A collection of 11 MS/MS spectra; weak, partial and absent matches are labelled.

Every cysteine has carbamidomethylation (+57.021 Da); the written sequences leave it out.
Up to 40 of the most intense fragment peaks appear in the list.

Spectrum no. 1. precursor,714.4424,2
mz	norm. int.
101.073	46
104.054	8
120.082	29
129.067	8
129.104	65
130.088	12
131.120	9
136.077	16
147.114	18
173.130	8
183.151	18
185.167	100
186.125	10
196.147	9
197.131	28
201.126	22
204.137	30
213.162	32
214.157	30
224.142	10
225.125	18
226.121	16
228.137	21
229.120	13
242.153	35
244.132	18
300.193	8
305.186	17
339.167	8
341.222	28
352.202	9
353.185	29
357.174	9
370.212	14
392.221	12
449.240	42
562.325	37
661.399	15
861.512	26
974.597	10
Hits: unidentified

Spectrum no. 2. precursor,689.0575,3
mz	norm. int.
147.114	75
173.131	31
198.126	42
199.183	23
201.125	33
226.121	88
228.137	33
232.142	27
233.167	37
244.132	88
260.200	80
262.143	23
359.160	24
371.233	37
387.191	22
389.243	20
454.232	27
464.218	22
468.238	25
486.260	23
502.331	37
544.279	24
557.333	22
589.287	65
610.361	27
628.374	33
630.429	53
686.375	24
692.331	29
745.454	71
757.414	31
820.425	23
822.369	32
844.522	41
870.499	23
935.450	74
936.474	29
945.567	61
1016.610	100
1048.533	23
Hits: unknown

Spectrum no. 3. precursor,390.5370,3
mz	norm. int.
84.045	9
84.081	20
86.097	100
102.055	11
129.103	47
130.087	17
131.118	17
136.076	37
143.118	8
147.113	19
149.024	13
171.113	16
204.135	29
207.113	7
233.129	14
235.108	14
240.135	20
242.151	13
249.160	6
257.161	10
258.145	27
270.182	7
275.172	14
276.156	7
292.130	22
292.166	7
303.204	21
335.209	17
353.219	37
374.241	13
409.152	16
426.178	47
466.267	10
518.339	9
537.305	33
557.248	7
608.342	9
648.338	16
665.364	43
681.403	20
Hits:
1. IFYIQNNEK as its M+1 isotope (prob. 75%)
2. IFYIQNN[+0.9840]EK (prob. 5%)
3. IFYIQN[+0.9840]NEK (prob. 5%)
Matched peaks (top candidate):
ion	m/z
Imm-E-H2O	84.045
Imm-K-NH3	84.081
Imm-L/I	86.097
Imm-E	102.055
y1-H2O	129.103
y1-NH3	130.087
Imm-Y	136.076
y1	147.113
y2-H2O	258.145
y2	276.156
b4	537.305
b5-NH3	648.338
b5	665.364

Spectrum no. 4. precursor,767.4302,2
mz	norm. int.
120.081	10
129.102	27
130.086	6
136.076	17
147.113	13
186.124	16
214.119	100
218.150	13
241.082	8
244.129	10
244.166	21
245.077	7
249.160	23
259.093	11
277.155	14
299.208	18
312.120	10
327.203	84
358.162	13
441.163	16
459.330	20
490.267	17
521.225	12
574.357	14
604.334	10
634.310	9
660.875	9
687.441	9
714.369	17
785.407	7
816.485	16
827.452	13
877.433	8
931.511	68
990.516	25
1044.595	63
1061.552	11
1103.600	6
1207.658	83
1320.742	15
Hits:
1. [+42.0106]-GIIYIDEIDKIAK as its M+1 isotope (prob. 90%)
Matched peaks:
ion	m/z
y1-H2O	129.102
y1-NH3	130.086
Imm-Y	136.076
y1	147.113
y2	218.150
internal-DK	244.129
internal-DE	245.077
internal-IY-CO	249.160
internal-IY	277.155
internal-IDE	358.162
y4	459.330
internal-YIDE	521.225
y5	574.357
y10++	604.334
y11++	660.875
y6	687.441
y7	816.485
y8	931.511
y9	1044.595
y10	1207.658
y11	1320.742

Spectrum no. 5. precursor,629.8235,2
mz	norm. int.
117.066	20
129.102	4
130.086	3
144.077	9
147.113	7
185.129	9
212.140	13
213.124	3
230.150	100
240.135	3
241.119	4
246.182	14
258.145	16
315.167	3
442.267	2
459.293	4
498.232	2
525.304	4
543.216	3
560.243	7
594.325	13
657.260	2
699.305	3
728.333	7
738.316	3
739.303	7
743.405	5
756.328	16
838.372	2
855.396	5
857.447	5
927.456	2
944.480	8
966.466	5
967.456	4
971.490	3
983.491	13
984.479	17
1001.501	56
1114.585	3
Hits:
1. [+42.0106]-TIKGFN[+0.9840]LLT[+79.9663]K as its M+1 isotope (prob. 85%)
Matched peaks:
ion	m/z
y1-H2O	129.102
y1-NH3	130.086
y1	147.113
y2-H3PO4	230.150
b4	442.267
y7-H2O	855.396
y8-H2O	983.491
y8-NH3	984.479
y8	1001.501
y9	1114.585

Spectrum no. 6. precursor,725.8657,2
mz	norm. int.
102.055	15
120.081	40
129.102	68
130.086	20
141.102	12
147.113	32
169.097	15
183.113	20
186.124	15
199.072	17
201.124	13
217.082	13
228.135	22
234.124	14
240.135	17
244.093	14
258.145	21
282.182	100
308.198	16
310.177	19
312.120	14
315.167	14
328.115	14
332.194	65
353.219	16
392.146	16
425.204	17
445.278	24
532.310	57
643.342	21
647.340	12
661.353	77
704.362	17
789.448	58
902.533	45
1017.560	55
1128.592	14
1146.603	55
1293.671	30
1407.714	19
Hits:
1. [+42.0106]-NFEDLKESIGQK as its M+1 isotope (prob. 99%)
Matched peaks:
ion	m/z
Imm-E	102.055
Imm-F	120.081
y1-H2O	129.102
y1-NH3	130.086
y1	147.113
internal-SI-H2O	183.113
internal-ES-H2O	199.072
internal-SI	201.124
internal-ES	217.082
y2-NH3	258.145
y3-NH3	315.167
y3	332.194
internal-FED	392.146
y4	445.278
y5	532.310
y6-H2O	643.342
y11++	647.340
y6	661.353
y7	789.448
y8	902.533
y9	1017.560
y10-H2O	1128.592
y10	1146.603
y11	1293.671

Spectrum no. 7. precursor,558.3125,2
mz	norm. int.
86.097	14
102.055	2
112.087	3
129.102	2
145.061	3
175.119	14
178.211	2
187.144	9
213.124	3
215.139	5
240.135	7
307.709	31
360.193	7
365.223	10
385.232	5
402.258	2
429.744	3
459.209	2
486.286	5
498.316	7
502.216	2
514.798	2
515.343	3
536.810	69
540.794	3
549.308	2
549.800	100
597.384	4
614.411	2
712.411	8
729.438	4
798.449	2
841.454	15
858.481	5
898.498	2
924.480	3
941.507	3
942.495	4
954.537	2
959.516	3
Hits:
1. [+42.0106]-TIEDVLARR as its M+1 isotope (prob. 90%)
Matched peaks:
ion	m/z
Imm-L/I	86.097
Imm-E	102.055
Imm-R-NH3	112.087
y1	175.119
y5++	307.709
y6++	365.223
y3-NH3	385.232
y3	402.258
y7++	429.744
y8++	486.286
y4-NH3	498.316
y4	515.343
y5-NH3	597.384
y5	614.411
y6-NH3	712.411
y6	729.438
y7-NH3	841.454
y7	858.481
y8-NH3	954.537

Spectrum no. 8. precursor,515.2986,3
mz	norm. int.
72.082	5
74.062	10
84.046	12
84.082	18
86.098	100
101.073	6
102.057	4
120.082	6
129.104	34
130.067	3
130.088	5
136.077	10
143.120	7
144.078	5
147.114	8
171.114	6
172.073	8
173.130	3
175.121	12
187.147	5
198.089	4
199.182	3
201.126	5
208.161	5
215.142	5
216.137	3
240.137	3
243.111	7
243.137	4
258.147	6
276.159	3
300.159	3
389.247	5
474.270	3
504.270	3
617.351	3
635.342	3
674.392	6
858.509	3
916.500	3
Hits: none found

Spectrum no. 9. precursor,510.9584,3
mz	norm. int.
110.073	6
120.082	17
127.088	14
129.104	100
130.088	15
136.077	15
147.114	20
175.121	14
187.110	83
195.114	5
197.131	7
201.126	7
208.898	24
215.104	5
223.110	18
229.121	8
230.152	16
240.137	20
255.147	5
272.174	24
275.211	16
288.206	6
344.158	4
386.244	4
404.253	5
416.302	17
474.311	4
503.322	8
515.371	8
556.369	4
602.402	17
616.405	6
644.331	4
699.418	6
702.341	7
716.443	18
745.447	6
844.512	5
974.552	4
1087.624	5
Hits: unassigned

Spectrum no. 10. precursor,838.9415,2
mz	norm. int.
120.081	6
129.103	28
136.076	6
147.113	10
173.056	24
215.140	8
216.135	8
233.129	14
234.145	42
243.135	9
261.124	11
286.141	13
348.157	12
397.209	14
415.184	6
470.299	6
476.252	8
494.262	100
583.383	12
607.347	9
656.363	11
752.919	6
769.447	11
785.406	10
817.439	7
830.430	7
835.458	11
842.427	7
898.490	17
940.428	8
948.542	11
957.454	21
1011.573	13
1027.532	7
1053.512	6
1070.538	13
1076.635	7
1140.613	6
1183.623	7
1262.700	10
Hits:
1. [+42.0106]-ELEGEKIDIIPYSK as its M+1 isotope (prob. 99%)
Matched peaks:
ion	m/z
y1-H2O	129.103
Imm-Y	136.076
y1	147.113
internal-LE-CO	215.140
y2-H2O	216.135
internal-PY-CO	233.129
y2	234.145
internal-LE	243.135
internal-PY	261.124
internal-PYS	348.157
y3	397.209
internal-KIDI	470.299
y4-H2O	476.252
y4	494.262
y5	607.347
y13++	752.919
y7	835.458
y8	948.542
y9	1076.635
y11	1262.700

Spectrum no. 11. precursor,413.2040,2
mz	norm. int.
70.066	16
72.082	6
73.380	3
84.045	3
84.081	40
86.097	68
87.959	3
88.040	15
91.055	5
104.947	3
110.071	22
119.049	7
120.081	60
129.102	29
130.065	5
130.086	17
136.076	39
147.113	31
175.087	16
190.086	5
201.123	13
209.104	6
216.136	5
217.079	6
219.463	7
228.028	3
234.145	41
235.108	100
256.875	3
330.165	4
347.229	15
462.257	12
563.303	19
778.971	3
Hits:
1. FSEN[+0.9840]ISK (prob. 99%)
Matched peaks:
ion	m/z
Imm-E-H2O	84.045
Imm-K-NH3	84.081
Imm-L/I	86.097
Imm-F	120.081
y1-H2O	129.102
y1-NH3	130.086
y1	147.113
internal-IS	201.123
y2-H2O	216.136
internal-SE	217.079
y2	234.145
b2	235.108
y3	347.229
y4	462.257

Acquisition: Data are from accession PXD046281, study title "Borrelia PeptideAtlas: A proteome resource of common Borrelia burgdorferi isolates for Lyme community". The sample was obtained from Borreliella burgdorferi.